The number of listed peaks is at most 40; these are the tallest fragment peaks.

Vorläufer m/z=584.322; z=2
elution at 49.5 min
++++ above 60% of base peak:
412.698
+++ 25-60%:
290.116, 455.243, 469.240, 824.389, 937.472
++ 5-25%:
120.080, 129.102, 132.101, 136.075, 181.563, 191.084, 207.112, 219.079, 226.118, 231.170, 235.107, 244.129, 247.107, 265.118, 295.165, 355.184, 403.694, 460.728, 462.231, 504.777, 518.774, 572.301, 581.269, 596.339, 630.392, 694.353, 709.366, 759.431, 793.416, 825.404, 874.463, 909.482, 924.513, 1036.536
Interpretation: DKSQIHDIVL (0.99)
Mods: none | Theoretical neutral mass: 1166.6295 Da | Explained intensity: 50% | Source protein: Heat shock cognate 71 kDa protein (HSPA8, P11142) | Position in protein: 327-336 | Measured neutral mass: 1166.629 Da | Order not fixed by the main ion series: D1-K2, S3-I5
Peak identities:
132.101 y1
226.118 b2-H2O
231.170 y2
244.129 b2
355.184 b6++
403.694 b7-H2O++
412.698 b7++
460.728 b8-NH3++
469.240 b8++
518.774 b9++
572.301 b5
596.339 y5
709.366 b6
824.389 b7
909.482 a8
924.513 y8
937.472 b8
1036.536 b9

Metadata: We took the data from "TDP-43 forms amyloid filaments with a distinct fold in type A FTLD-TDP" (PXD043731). Biological source: Homo sapiens. The protease here was chymotrypsin. The spectra come from Orbitrap Eclipse, and fragmentation was by HCD.